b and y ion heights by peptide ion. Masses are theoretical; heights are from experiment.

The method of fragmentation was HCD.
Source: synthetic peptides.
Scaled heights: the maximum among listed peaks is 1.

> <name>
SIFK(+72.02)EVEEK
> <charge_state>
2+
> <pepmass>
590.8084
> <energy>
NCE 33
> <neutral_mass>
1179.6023
# m/z (Th);Int.;label
147.1128;0.18;y1
201.1234;0.36;b2
276.1554;0.16;y2
348.1918;0.23;b3
405.1980;0.12;y3
417.2162;0.03;y6^2
490.7504;0.30;y7^2
504.2664;0.23;y4
548.3079;0.03;b4
633.3090;0.45;y5
677.3505;0.03;b5
833.4251;0.49;y6
980.4935;1.00;y7

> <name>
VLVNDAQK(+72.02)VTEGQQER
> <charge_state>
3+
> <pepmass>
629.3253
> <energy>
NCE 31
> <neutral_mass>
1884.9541
# m/z (Th);Int.;label
175.1190;0.14;y1
213.1598;0.41;b2
280.6430;0.01;y4^2
304.1616;0.05;y2
309.1537;0.01;y5^2
312.2282;0.07;b3
373.6750;0.03;y6^2
424.1989;0.04;y7^2
426.2711;0.02;b4
432.2201;0.07;y3
470.7585;0.11;b8^2
473.7331;0.01;y8^2
520.2928;0.01;b9^2
541.2980;0.07;b5
560.2787;0.08;y4
570.8166;0.01;b10^2
573.7911;0.01;y9^2
617.3002;0.64;y5
635.3379;0.01;b11^2
673.3389;0.01;y11^2
727.8779;0.01;b13^2
740.3937;0.16;b7
746.3428;0.28;y6
847.3904;1.00;y7
940.5098;0.14;b8
946.4589;0.29;y8
1039.5782;0.02;b9
1140.6259;0.01;b10
1146.5750;0.08;y9
1274.6335;0.01;y10
1460.6976;0.01;y12

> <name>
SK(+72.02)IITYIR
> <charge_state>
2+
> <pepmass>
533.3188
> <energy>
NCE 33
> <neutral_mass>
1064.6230
# m/z (Th);Int.;label
175.1190;0.15;y1
288.1554;0.57;b2
288.2030;0.04;y2
401.2395;0.15;b3
451.2664;0.06;y3
489.8028;0.01;y7^2
514.3235;0.01;b4
552.3140;0.30;y4
665.3981;0.69;y5
778.4822;1.00;y6
978.5983;0.01;y7

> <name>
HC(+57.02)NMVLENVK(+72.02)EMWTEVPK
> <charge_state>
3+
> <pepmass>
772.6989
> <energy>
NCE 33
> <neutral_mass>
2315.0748
# m/z (Th);Int.;label
147.1128;0.20;y1
244.1656;1.00;y2
321.6280;0.01;b5^2
343.2340;0.14;y3
472.2766;0.08;y4
573.3243;0.17;y5
759.4036;0.20;y6
890.4440;0.22;y7
1019.4866;0.30;y8
1219.6028;0.27;y9
1318.6711;0.02;y10
1432.7141;0.03;y11

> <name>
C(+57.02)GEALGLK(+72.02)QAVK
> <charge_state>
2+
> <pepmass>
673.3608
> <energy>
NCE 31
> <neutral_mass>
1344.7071
# m/z (Th);Int.;label
147.1128;0.53;y1
246.1812;0.14;y2
317.2183;0.26;y3
379.7422;0.03;y6^2
445.2769;0.12;y4
464.7949;0.03;y8^2
531.2231;0.04;b5
588.2446;0.08;b6
600.3081;0.03;b11^2
645.3930;0.34;y5
758.4771;0.10;y6
815.4985;1.00;y7
928.5826;0.49;y8
999.6197;0.44;y9
1100.5405;0.02;b10
1128.6624;0.03;y10
1185.6837;0.05;y11

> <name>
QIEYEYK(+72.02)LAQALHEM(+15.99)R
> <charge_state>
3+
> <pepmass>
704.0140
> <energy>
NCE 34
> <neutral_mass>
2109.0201
# m/z (Th);Int.;label
175.1190;0.49;y1
242.1499;0.31;b2
294.6316;0.12;y4^2
322.1544;0.30;y2
351.1736;0.09;y5^2
371.1925;0.26;b3
450.7214;0.06;y7^2
451.1969;0.33;y3
486.2400;0.37;y8^2
542.7820;0.34;y9^2
588.2559;0.76;y4
642.8401;0.27;y10^2
663.2985;0.05;b5
701.3399;0.49;y5
724.3718;0.47;y11^2
772.3770;0.64;y6
788.8931;0.18;y12^2
870.4247;0.27;y13^2
900.4356;0.52;y7
934.9460;0.15;y14^2
971.4727;1.00;y8
1084.5568;0.69;y9
1284.6729;0.17;y10
1447.7362;0.10;y11
1576.7788;0.06;y12

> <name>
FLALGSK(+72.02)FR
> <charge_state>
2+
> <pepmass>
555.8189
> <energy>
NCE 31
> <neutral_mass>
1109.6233
# m/z (Th);Int.;label
175.1190;0.11;y1
261.1598;0.67;b2
322.1874;0.05;y2
332.1969;0.36;b3
333.6821;0.01;y5^2
390.2242;0.04;y6^2
425.7427;0.01;y7^2
445.2809;0.01;b4
482.2847;0.01;y8^2
522.3035;0.04;y3
589.3344;0.01;b6
609.3355;0.10;y4
666.3569;0.81;y5
779.4410;0.35;y6
850.4781;1.00;y7
936.5189;0.01;b8
963.5622;0.06;y8

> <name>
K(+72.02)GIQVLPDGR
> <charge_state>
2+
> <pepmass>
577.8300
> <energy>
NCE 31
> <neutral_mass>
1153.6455
# m/z (Th);Int.;label
175.1190;1.00;y1
232.1404;0.37;y2
258.1448;0.39;b2
347.1674;0.08;y3
371.2289;0.67;b3
392.7192;0.05;y7^2
404.7500;0.01;b7^2
444.2201;0.42;y4
449.2613;0.02;y8^2
462.2635;0.05;b8^2
490.7742;0.02;b9^2
499.2875;0.17;b4
557.3042;0.26;y5
598.3559;0.06;b5
656.3726;0.29;y6
711.4399;0.04;b6
784.4312;0.21;y7
897.5153;0.07;y8
954.5367;0.09;y9

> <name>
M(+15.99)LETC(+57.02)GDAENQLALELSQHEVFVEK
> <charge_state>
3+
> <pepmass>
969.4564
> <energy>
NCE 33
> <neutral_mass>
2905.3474
# m/z (Th);Int.;label
147.1128;0.30;y1
261.1267;1.00;b2
276.1554;0.24;y2
375.2238;0.19;y3
390.1693;0.89;b3
491.2170;0.19;b4
522.2922;0.35;y4
621.3607;0.18;y5
672.8433;0.07;y11^2
750.4033;0.18;y6
764.9039;0.07;y13^2
887.4622;0.39;y7
942.4967;0.17;y16^2
1015.5208;0.10;y8
1042.5366;0.08;y18^2
1102.5527;0.38;y9
1128.5608;0.14;y20^2
1215.6368;0.36;y10
1344.6794;0.38;y11
1457.7634;0.35;y12
1528.8005;0.48;y13
1641.8846;0.16;y14

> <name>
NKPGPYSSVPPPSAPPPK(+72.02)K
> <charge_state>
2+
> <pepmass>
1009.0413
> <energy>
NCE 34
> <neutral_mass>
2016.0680
# m/z (Th);Int.;label
147.1128;0.03;y1
444.2816;0.26;y3
541.3344;0.49;y4
638.3872;0.96;y5
709.4243;0.07;y6
887.9724;0.06;y17^2
893.5091;0.10;y8
930.4680;0.18;b9
990.5618;0.13;y9
1087.6146;1.00;y10
1186.6830;0.08;y11
1273.7151;0.07;y12
1379.6954;0.13;b14

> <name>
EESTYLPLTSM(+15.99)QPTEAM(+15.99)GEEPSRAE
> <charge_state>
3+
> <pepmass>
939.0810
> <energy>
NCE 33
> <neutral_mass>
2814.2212
# m/z (Th);Int.;label
259.0925;0.28;b2
346.1245;0.14;b3
559.2834;1.00;y5
688.3260;0.30;y6
710.3065;0.12;y13^2
723.3196;0.17;b6
874.3901;0.51;y8
1021.4255;0.20;y9
1046.9617;0.18;y19^2
1092.4626;0.38;y10
1221.5052;0.21;y11
1322.5529;0.16;y12
1419.6056;0.86;y13